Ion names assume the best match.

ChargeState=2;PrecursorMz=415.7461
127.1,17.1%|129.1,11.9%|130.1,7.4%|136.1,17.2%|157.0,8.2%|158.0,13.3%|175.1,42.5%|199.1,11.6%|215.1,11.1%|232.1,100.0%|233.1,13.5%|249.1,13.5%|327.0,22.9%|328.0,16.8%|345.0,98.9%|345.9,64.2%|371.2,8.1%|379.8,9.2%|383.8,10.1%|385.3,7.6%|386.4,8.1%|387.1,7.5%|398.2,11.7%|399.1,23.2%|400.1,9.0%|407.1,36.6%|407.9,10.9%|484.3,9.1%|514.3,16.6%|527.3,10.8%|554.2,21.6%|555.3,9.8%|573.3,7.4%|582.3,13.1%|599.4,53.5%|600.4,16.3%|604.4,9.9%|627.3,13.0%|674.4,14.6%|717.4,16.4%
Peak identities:
- a1, 129.1
- y1-H2O, 157.0
- y1-NH3, 158.0
- y1, 175.1
- y2-NH3, 215.1
- y2, 232.1
- b3, 371.2
- p-H2O 2+, 407.1
- b4, 484.3
- y5, 573.3
- b5-NH3, 582.3
- b5, 599.4
- b5 M+1, 600.4
- y6, 674.4
Possible peptides:
- RTLLDGR: almost certain
Modifications: none
Precursor mass error: +0.8 ppm
Matched intensity: 42%
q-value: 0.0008
From protein: Myelin P2 protein (Pmp2, P24526)
Residues: 107-113
Taxon: Mus musculus
Residues whose order the peaks leave open: none

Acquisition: The sample was taken from Mus musculus. Sample conditions: strain: C57BL/6J; material: sciatic nerve myelin fraction (pooled nerves); extract: myelin isolated by sucrose gradient ultracentrifugation. Proteins were cut into peptides with trypsin. Acquired on Orbitrap Fusion Lumos with HCD. Fragment masses are of low resolution, good to about 0.5 m/z.